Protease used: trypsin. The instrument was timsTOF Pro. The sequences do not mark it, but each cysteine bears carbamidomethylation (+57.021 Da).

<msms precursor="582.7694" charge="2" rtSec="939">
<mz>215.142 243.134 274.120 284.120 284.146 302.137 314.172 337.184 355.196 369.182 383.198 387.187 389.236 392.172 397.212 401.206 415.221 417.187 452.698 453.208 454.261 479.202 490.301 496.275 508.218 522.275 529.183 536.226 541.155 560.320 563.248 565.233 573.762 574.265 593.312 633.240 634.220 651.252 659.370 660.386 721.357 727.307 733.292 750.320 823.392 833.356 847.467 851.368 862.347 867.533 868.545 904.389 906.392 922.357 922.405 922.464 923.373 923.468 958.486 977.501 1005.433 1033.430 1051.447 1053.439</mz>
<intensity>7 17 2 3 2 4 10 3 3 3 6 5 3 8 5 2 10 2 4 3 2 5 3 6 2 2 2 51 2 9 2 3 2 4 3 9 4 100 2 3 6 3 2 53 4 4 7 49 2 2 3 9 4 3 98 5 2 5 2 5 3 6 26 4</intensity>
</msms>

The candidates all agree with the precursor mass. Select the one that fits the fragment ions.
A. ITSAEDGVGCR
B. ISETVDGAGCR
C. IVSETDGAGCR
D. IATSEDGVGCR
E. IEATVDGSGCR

E; IEATVDGSGCR. Ion types: b and y; matched: 3 for A, 2 for B, 2 for C, 2 for D and 11 for E.

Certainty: confident
Explained peaks:
mz,ion
215.142,a2
243.134,b2
302.137,internal EAT
314.172,b3
387.187,internal ATVD
392.172,y3
397.212,b4-H2O
401.206,internal EATV
415.221,b4
417.187,y8-H2O++
452.698,y9-H2O++
479.202,y4
496.275,b5-H2O
536.226,y5
573.762,precursor-H2O++
633.240,y6-H2O
634.220,y6-NH3
651.252,y6
733.292,y7-NH3
750.320,y7
833.356,y8-H2O
851.368,y8
904.389,y9-H2O
922.405,y9
1033.430,y10-H2O
1051.447,y10